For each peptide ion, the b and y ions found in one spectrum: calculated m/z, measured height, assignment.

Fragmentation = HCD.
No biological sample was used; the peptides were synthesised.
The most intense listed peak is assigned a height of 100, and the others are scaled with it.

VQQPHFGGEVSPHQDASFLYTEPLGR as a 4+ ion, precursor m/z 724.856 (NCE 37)
(175.119 9%) <y1>, (221.642 12%) <y4 2+>, (228.134 20%) <b2>, (232.140 8%) <y2>,
(345.224 5%) <y3>, (356.193 10%) <b3>, (442.277 100%) <y4>, (571.320 24%) <y5>,
(590.305 4%) <b5>, (672.367 57%) <y6>, (700.839 7%) <b13 2+>, (737.373 7%) <b6>,
(764.868 8%) <b14 2+>, (794.394 4%) <b7>, (822.382 15%) <b15 2+>, (835.431 37%) <y7>,
(851.416 2%) <b8>, (857.900 11%) <b16 2+>, (901.416 13%) <b17 2+>, (909.444 2%) <y16 2+>,
(948.515 4%) <y8>, (974.950 5%) <b18 2+>, (980.458 3%) <b9>, (1031.493 3%) <b19 2+>,
(1079.527 5%) <b10>, (1080.521 2%) <y20 2+>, (1166.559 6%) <b11>, (1182.615 2%) <y10>,
(1400.671 2%) <b13>

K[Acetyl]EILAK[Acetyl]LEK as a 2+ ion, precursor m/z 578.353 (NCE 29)
(147.113 18%) <y1>, (276.155 9%) <y2>, (300.155 72%) <b2>, (389.239 11%) <y3>,
(413.239 37%) <b3>, (526.324 3%) <b4>, (559.345 16%) <y4>, (597.361 5%) <b5>,
(630.382 40%) <y5>, (743.466 73%) <y6>, (767.466 3%) <b6>, (856.550 100%) <y7>,
(985.593 31%) <y8>

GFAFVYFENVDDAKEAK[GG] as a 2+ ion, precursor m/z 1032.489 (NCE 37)
(205.097 61%) <b2>, (261.156 20%) <y1>, (276.134 100%) <b3>, (332.193 19%) <y2>,
(423.203 17%) <b4>, (461.235 4%) <y3>, (522.271 5%) <b5>, (589.330 25%) <y4>,
(660.367 20%) <y5>, (775.394 9%) <y6>, (890.421 13%) <y7>, (989.490 6%) <y8>,
(1103.533 6%) <y9>, (1232.575 3%) <y10>, (1379.644 5%) <y11>, (1542.707 4%) <y12>

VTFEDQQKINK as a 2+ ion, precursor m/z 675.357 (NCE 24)
(147.113 15%) <y1>, (201.123 25%) <b2>, (261.156 41%) <y2>, (374.240 16%) <y3>,
(501.764 13%) <y8 2+>, (575.299 100%) <y9 2+>, (592.261 9%) <b5>, (602.304 10%) <b10 2+>,
(625.822 72%) <y10 2+>, (758.452 17%) <y6>, (873.479 31%) <y7>, (1002.521 24%) <y8>,
(1089.557 29%) <b9>, (1149.590 46%) <y9>, (1203.600 12%) <b10>

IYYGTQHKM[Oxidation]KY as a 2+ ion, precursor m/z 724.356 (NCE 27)
(277.155 61%) <b2>, (310.176 28%) <y2>, (440.218 7%) <b3>, (457.212 18%) <y3>,
(504.750 10%) <y8 2+>, (585.307 16%) <y4>, (586.282 100%) <y9 2+>, (633.819 80%) <b10 2+>,
(667.814 55%) <y10 2+>, (722.365 16%) <y5>, (850.424 10%) <y6>, (863.405 9%) <b7>,
(951.472 12%) <y7>, (991.500 26%) <b8>, (1008.493 40%) <y8>, (1138.535 7%) <b9>,
(1171.556 65%) <y9>, (1334.620 7%) <y10>

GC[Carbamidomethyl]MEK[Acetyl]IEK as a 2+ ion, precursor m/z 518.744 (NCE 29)
(147.113 10%) <y1>, (218.059 48%) <b2>, (276.155 11%) <y2>, (349.100 3%) <b3>,
(389.239 8%) <y3>, (410.218 5%) <y6 2+>, (478.142 2%) <b4>, (490.233 12%) <y7 2+>,
(559.345 16%) <y4>, (648.248 2%) <b5>, (688.388 38%) <y5>, (761.332 3%) <b6>,
(819.428 100%) <y6>

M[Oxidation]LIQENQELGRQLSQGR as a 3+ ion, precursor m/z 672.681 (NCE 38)
(175.119 14%) <y1>, (232.140 5%) <y2>, (261.127 33%) <b2>, (360.199 4%) <y3>,
(374.211 33%) <b3>, (447.231 13%) <y4>, (451.252 7%) <y8 2+>, (507.794 18%) <y9 2+>,
(560.315 6%) <y5>, (572.315 6%) <y10 2+>, (636.344 8%) <y11 2+>, (688.374 12%) <y6>,
(693.366 44%) <y12 2+>, (757.887 47%) <y13 2+>, (821.916 100%) <y14 2+>, (878.458 86%) <y15 2+>,
(935.000 14%) <y16 2+>, (1014.580 1%) <y9>

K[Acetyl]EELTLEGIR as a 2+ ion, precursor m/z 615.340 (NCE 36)
(175.119 19%) <y1>, (288.203 2%) <y2>, (300.155 43%) <b2>, (345.224 33%) <y3>,
(429.198 38%) <b3>, (474.267 16%) <y4>, (542.282 3%) <b4>, (587.351 26%) <y5>,
(643.330 2%) <b5>, (688.399 60%) <y6>, (801.483 49%) <y7>, (930.525 100%) <y8>,
(1059.568 49%) <y9>

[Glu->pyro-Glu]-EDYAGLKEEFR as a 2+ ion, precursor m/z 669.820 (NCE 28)
(175.119 23%) <y1>, (322.187 75%) <y2>, (354.687 8%) <y5 2+>, (390.130 50%) <b3>,
(411.229 7%) <y6 2+>, (439.740 42%) <y7 2+>, (451.230 22%) <y3>, (461.167 45%) <b4>,
(475.259 45%) <y8 2+>, (518.188 87%) <b5>, (556.790 80%) <y9 2+>, (580.273 62%) <y4>,
(614.304 2%) <y10 2+>, (631.272 9%) <b6>, (708.367 100%) <y5>, (821.452 20%) <y6>,
(878.473 60%) <y7>, (888.410 11%) <b8>, (949.510 14%) <y8>, (1017.452 26%) <b9>,
(1164.521 3%) <b10>

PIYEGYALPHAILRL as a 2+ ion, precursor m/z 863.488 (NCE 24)
(132.102 4%) <y1>, (211.144 26%) <b2>, (288.203 6%) <y2>, (374.207 16%) <b3>,
(401.287 9%) <y3>, (503.250 18%) <b4>, (514.371 6%) <y4>, (560.271 6%) <b5>,
(676.888 5%) <y12 2+>, (723.335 12%) <b6>, (758.420 39%) <y13 2+>, (794.372 28%) <b7>,
(814.962 7%) <y14 2+>, (819.520 100%) <y7>, (907.456 31%) <b8>, (932.604 24%) <y8>,
(1003.641 25%) <y9>, (1166.704 8%) <y10>, (1212.605 6%) <b11>, (1223.726 29%) <y11>,
(1325.689 8%) <b12>, (1352.769 9%) <y12>, (1515.832 14%) <y13>

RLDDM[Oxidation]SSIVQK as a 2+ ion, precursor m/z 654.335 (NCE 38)
(147.113 45%) <y1>, (270.192 9%) <b2>, (275.171 29%) <y2>, (324.145 25%) <b5 2+>,
(367.661 2%) <b6 2+>, (374.240 22%) <y3>, (385.219 42%) <b3>, (487.324 2%) <y4>,
(500.246 100%) <b4>, (574.356 4%) <y5>, (647.282 32%) <b5>, (661.388 3%) <y6>,
(734.314 20%) <b6>, (808.423 1%) <y7>, (821.346 79%) <b7>, (934.430 62%) <b8>,
(1033.498 21%) <b9>, (1161.557 4%) <b10>